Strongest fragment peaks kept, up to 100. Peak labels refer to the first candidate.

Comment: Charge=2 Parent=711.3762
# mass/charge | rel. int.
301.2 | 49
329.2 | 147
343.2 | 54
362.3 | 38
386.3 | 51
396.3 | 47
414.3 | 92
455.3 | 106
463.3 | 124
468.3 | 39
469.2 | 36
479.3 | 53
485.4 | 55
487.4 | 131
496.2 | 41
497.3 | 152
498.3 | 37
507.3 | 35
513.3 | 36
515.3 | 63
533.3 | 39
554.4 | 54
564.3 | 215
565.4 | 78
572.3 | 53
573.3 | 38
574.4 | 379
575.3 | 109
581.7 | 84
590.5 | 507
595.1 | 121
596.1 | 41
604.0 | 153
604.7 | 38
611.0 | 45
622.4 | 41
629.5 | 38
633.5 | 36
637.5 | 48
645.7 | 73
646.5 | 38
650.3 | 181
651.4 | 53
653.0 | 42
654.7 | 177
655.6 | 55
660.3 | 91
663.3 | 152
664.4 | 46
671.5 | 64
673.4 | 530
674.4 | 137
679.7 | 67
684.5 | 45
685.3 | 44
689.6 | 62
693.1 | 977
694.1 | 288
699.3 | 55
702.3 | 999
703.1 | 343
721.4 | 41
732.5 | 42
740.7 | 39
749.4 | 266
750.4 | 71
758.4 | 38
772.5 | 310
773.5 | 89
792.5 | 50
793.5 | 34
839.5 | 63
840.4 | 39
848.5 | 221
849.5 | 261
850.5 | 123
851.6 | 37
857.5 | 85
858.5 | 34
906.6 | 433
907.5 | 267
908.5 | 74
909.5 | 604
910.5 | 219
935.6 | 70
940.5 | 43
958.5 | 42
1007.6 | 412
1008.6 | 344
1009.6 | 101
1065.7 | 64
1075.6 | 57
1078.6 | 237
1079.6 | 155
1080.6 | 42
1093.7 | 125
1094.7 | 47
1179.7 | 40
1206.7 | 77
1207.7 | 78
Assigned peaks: 487.4 [y5], 574.4 [y6], 673.4 [y7], 772.5 [y8], 909.5 [y9], 455.3 [y9 2+], 1008.6 [y10], 1065.7 [y11], 1179.7 [y12], 590.5 [y12 2+], 414.3 [b4], 513.3 [b5], 650.3 [b6], 749.4 [b7], 848.5 [b8], 935.6 [b9], 1093.7 [b11], 396.3 [b4-H2O], 496.2 [b5-NH3], 732.5 [b7-NH3], 1075.6 [b11-H2O], 386.3 [a4], 485.4 [a5], 622.4 [a6], 721.4 [a7], 329.2 [y3 or a3], 702.3 [precursor-H2O 2+], 575.3 [y6 isotope], 651.4 [b6 isotope], 674.4 [y7 isotope], 750.4 [b7 isotope], 773.5 [y8 isotope], 910.5 [y9 isotope], 1009.6 [y10 isotope], 1094.7 [b11 isotope]
Best match: LENGVHVVSGTPGR
Confidence: 99%
PTMs: none
Formula: C60H100N20O20
Theoretical neutral mass: 1420.7423 Da
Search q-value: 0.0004
Protein's organism: Chlamydomonas reinhardtii
Precursor neutral mass: 1420.738 Da

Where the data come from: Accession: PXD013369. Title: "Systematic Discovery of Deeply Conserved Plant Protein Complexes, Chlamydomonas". The origin of the sample is Chlamydomonas reinhardtii. The digest was prepared with trypsin. Expect fragment mass errors of up to 0.5 m/z.